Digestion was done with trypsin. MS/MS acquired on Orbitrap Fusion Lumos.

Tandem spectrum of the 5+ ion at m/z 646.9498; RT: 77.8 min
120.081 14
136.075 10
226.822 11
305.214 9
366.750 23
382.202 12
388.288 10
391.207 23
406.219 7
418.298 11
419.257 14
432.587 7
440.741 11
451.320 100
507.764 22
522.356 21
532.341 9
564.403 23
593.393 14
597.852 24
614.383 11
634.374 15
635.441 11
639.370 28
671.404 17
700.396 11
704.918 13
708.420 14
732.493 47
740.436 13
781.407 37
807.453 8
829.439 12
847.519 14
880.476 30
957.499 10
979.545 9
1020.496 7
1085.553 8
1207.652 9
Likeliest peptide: [+304.2071]-NLDDK[+304.2071]TIASFQQQLSDM[+15.9949]GYK[+304.2071] [good, 90%]
PTMs: a TMTpro tag on the N-terminus, a TMTpro tag on K5, oxidation on M17 and a TMTpro tag on K20 | Calculated mass: 3229.7111 Da | Precursor mass error: +0.5 ppm
Ion assignments: 120.081 [F immonium] | 136.075 [Y immonium] | 305.214 [cleaved tag] | 419.257 [b1] | 451.320 [y1] | 532.341 [b2] | 597.852 [b5^2] | 614.383 [y2] | 639.370 [b6-H2O^2] | 671.404 [y3] | 704.918 [b7^2] | 740.436 [b8^2] | 1020.496 [y6]
Probably mixed in: [+304.2071]-ISEM[+15.9949]VVLDPALK[+304.2071], 3+, precursor 647.05. Ions: 564.403 [y2] | 634.374 [b3] | 635.441 [y3] | 732.493 [y4] | 781.407 [b4] | 847.519 [y5] | 880.476 [b5] | 979.545 [b6] | 1207.652 [b8]